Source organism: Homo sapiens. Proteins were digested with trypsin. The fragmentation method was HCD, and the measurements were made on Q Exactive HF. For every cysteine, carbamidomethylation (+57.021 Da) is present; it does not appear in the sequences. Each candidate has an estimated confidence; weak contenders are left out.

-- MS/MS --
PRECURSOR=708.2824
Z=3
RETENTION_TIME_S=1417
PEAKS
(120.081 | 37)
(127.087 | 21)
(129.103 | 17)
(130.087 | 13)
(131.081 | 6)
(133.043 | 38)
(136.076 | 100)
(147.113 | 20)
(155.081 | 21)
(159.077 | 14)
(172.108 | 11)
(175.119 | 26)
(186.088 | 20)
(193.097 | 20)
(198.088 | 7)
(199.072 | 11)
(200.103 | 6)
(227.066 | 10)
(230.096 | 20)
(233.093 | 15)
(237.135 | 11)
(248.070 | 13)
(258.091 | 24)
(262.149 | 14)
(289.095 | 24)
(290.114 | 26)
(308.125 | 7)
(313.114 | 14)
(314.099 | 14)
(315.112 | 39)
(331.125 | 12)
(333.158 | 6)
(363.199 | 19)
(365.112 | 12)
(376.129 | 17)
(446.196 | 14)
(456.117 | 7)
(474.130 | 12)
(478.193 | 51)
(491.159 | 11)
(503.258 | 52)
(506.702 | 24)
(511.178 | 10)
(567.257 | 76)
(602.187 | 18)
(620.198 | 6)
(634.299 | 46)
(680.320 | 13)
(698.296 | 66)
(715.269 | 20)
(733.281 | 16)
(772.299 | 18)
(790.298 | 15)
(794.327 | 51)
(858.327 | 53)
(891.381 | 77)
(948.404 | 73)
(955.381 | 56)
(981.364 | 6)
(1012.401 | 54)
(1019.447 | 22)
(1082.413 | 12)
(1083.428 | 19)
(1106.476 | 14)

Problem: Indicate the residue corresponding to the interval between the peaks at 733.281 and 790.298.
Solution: Peak-to-peak difference 57.017; matches glycine (G), residue mass 57.021.

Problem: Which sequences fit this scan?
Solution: EDSCQLGYSAGPCMGM(ox)TSR, 99%

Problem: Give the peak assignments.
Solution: 175.119 (y_1+) | 262.149 (y_2+) | 363.199 (y_3+) | 567.257 (y_5+) | 698.296 (y_6+) | 858.327 (y_7+) | 955.381 (y_8+) | 478.193 (y_8++) | 1012.401 (y_9+) | 506.702 (y_9++) | 1083.428 (y_10+) | 620.198 (b_5+) | 733.281 (b_6+) | 790.298 (b_7+) | 503.258 (y_5-CH4SO+) | 634.299 (y_6-CH4SO+) | 794.327 (y_7-CH4SO+) | 891.381 (y_8-CH4SO+) | 446.196 (y_8-CH4SO++) | 948.404 (y_9-CH4SO+) | 1106.476 (y_11-CH4SO+) | 227.066 (b_2-H2O+) | 314.099 (b_3-H2O+) | 474.130 (b_4-H2O+) | 602.187 (b_5-H2O+) | 715.269 (b_6-H2O+) | 772.299 (b_7-H2O+) | 127.087 (internal GP-CO) | 131.081 (internal SA-CO) | 155.081 (internal GP) | 159.077 (internal SA) | 230.096 (internal PC-CO) | 248.070 (internal SC) | 258.091 (internal PC) | 289.095 (internal CQ) | 290.114 (internal GYS-H2O) | 308.125 (internal GYS) | 315.112 (internal GPC) | 376.129 (internal SCQ) | 133.043 (C(cam) immonium) | 136.076 (Y immonium)

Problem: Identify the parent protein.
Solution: Protein AMBP (AMBP, P02760), residues 228 to 246.